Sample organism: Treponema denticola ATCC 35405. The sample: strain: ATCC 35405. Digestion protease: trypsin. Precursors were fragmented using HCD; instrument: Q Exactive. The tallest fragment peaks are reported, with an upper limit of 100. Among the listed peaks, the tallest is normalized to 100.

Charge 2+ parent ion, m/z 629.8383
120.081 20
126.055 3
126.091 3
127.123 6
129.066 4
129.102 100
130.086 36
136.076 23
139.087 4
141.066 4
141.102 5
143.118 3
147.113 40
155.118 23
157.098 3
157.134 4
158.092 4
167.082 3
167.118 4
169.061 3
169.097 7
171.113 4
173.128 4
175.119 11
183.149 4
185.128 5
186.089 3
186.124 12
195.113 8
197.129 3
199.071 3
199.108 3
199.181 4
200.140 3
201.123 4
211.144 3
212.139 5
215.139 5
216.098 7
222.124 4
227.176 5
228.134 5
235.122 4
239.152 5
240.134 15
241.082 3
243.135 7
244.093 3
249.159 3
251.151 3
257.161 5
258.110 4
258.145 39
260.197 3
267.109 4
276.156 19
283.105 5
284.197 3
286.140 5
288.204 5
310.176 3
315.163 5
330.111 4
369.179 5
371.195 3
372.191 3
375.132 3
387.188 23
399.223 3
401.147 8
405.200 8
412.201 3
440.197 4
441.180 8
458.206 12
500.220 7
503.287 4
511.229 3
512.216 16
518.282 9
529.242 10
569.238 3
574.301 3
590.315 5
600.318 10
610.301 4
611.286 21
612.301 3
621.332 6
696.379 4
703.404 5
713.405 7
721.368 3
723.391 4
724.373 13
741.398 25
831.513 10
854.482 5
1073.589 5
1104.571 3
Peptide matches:
- (+26.02)-KGMDAVLIEEK	highly likely, 90%
Modified residues: an acetaldehyde adduct on the N-terminus; Calculated mass: 1257.6639 Da; Backbone bonds with an ion: 8 of 10; Organism: Treponema denticola; Observed mass: 1257.662 Da; Order taken from the database: M3-D4, V6-L7
Fragment annotation: 129.102 [y1-H2O]; 147.113 [y1]; 258.145 [y2-H2O]; 130.086 [y1-NH3]; 741.398 [b7]; 387.188 [y3-H2O]; 155.118 [b1]; 611.286 [b6-NH3]; 276.156 [y2]; 512.216 [b5-NH3]; 724.373 [b7-NH3]; 458.206 [b4]; 529.242 [b5]; 518.282 [y4]; 441.180 [b4-NH3]; 405.200 [y3]; 195.113 [b2-NH3]; 243.135 [int IE]; 713.405 [y6-NH3]; 621.332 [precursor-NH3^2+]; 127.123 [a1]; 286.140 [int DAV]; 854.482 [b8]; 227.176 [int LI]; 212.139 [b2]; 215.139 [int IE-CO]; 440.197 [b4-H2O]; 199.181 [int LI-CO]; 171.113 [int AV]; 723.391 [b7-H2O]; 610.301 [b6-H2O]; 284.197 [int AVL]; 399.223 [int DAVL]; 375.132 [int GMDA]; 1104.571 [y10]; 511.229 [b5-H2O]; 143.118 [int AV-CO]